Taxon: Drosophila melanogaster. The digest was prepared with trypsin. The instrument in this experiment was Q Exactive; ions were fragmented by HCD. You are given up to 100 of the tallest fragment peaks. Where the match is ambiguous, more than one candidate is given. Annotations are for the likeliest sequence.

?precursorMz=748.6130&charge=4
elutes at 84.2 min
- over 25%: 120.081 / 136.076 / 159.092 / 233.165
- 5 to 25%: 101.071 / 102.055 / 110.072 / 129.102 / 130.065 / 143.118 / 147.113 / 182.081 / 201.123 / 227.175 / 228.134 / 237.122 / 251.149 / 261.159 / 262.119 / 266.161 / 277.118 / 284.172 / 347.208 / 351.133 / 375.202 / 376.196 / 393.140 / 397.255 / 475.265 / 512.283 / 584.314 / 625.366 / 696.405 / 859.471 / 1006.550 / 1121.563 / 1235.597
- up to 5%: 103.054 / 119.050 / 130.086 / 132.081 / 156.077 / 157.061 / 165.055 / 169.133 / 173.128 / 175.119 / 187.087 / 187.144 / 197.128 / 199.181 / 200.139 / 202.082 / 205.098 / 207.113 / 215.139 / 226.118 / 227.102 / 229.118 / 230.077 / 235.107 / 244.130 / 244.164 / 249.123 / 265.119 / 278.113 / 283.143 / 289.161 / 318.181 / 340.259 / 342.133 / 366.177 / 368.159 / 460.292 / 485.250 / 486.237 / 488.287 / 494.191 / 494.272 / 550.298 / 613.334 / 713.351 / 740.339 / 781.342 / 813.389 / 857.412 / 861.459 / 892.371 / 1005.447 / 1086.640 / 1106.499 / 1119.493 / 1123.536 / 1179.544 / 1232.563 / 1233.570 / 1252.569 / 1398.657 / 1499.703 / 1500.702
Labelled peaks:
101.07: immonium Q
102.06: immonium E
110.07: immonium H
120.08: immonium F
129.10: y1-18
130.09: y1-17
136.08: immonium Y
147.11: y1
187.14: LT-28 internal
197.13: LT-18 internal
201.12: LD-28 internal
202.08: ND-28 internal
205.10: FG internal
207.11: YA-28 internal
215.14: LT internal
228.13: GGI internal
229.12: LD internal
230.08: ND internal
233.17: a2
235.11: YA internal
237.12: TY-28 internal
244.13: DK internal
249.12: FE-28 internal
251.15: LH internal
261.16: b2
262.12: FGG internal
265.12: TY internal
266.16: y2-18
277.12: FE internal
278.11: YN internal
284.17: y2
318.18: b3
347.21: a4
366.18: DLH internal
375.20: b4
393.14: YND internal
397.26: y3
460.29: a5
488.29: b5
494.19: TYND internal
494.27: y4-18
512.28: y4
625.37: y5
696.41: y6
859.47: y7
1121.56: y9
1233.57: b11-18
1235.60: y10
1398.66: y11
1499.70: y12
1500.70: y12 13C
Best hit: IFGGIFEEDDKQLTYNDFYALDLHK (prob. 99%)
Mods: none
Monoisotopic mass: 2990.4338 Da
Precursor error: -3.6 ppm
Cleavages seen: 15 of 24
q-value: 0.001
Protein: LD47970p (anon-WO0172774.58, Q9VTZ7)
Neutral mass: 2990.423 Da
Peptide ends: one end was not made by the enzyme